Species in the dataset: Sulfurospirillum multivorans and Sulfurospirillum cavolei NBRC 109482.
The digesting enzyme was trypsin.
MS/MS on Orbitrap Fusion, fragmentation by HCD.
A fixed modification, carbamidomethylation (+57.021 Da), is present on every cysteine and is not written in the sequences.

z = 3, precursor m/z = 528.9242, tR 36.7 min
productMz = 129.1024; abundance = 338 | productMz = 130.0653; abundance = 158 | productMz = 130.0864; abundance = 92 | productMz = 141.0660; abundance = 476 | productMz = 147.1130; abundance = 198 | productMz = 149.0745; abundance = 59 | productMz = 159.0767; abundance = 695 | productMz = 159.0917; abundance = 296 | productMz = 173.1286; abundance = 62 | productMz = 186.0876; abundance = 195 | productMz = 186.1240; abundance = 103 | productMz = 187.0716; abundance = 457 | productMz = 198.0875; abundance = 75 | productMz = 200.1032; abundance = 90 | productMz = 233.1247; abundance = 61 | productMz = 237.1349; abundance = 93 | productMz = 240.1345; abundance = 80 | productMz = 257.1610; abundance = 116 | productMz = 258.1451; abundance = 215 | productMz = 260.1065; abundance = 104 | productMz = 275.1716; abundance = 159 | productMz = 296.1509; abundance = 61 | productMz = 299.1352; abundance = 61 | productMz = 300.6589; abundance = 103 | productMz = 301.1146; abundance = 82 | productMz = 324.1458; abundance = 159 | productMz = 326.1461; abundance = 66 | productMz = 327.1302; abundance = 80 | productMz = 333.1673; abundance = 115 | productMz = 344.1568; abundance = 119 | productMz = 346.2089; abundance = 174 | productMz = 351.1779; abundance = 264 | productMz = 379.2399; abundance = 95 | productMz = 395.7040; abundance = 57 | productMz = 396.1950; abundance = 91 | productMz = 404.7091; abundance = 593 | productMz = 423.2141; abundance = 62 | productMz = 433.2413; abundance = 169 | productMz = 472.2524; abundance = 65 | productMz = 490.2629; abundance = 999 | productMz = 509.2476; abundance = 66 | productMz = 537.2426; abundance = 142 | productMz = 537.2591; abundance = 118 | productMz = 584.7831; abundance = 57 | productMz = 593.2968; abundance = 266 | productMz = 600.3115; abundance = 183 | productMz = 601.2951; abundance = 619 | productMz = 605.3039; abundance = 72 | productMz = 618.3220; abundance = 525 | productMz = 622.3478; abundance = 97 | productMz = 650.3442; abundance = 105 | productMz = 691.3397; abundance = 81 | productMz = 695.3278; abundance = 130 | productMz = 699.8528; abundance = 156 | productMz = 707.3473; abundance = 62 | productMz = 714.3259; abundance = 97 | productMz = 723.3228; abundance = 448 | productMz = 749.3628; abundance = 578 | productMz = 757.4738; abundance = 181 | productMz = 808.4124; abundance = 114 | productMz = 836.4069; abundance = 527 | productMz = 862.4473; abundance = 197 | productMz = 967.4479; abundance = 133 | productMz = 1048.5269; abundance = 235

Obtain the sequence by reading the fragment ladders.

For the precursor at m/z 528.9242 in charge state 3+, the neutral mass is 1583.751 Da.

y series (read from the C-terminus; start 19.018, water plus a proton):
y1 147.1130: +128.0952 = K
y2 275.1716: +128.0586 = Q
y3 346.2089: +71.0373 = A
y4 433.2413: +87.0324 = S
y5 490.2629: +57.0216 = G
y6 618.3220: +128.0591 = Q
y7 749.3628: +131.0408 = M
y8 862.4473: +113.0845 = L/I
y9 1048.5269: +186.0796 = W
Spacing between the final y ion and MH+: 536.23 = an open gap

b series | from N-terminus | start H+ (1.007):
b(n) 187.0716: +186.0643 = possibly W, or A + D, or E + G
b(n) 301.1146: +114.0430 = N
b(n) 537.2426: +236.1280 = possibly H + V
b(n) 723.3228: +186.0802 = W
b(n) 836.4069: +113.0841 = L/I
b(n) 967.4479: +131.0410 = M

Putting the steps together: [186.0643 Da]N[236.1280 Da]WLMQGSAQK. This is not a full sequence. Leu and Ile weigh the same, so both are written L.

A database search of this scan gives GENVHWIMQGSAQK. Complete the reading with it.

GE accounts for the 186.0643 gap (calc. 186.064).
VH accounts for the 236.1280 gap (calc. 236.127).
The whole peptide comes to 1583.751 Da, against 1583.751 measured.

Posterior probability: 0.99
Identified fragments: 129.1024 y(1)-H2O, 130.0864 y(1)-NH3, 147.1130 y(1), 159.0767 a(2), 159.0917 immonium W, 186.0876 int(QG), 187.0716 b(2), 200.1032 int(AQ), 237.1349 int(VH), 257.1610 y(2)-H2O, 258.1451 y(2)-NH3, 260.1065 int(MQ), 275.1716 y(2), 296.1509 int(HW-CO), 300.6589 y(6)-H2O 2+, 301.1146 b(3), 324.1458 int(HW), 344.1568 int(QGSA), 346.2089 y(3), 351.1779 int(NVH), 423.2141 y(8)-NH3 2+, 433.2413 y(4), 472.2524 y(5)-H2O, 490.2629 y(5), 509.2476 a(5), 537.2426 b(5), 537.2591 int(NVHW), 584.7831 y(10)-NH3 2+, 593.2968 y(10) 2+, 600.3115 y(6)-H2O, 601.2951 y(6)-NH3, 618.3220 y(6), 691.3397 y(12)-NH3 2+, 695.3278 a(6), 699.8528 y(12) 2+, 723.3228 b(6), 749.3628 y(7), 808.4124 a(7), 836.4069 b(7), 862.4473 y(8), 967.4479 b(8), 1048.5269 y(9)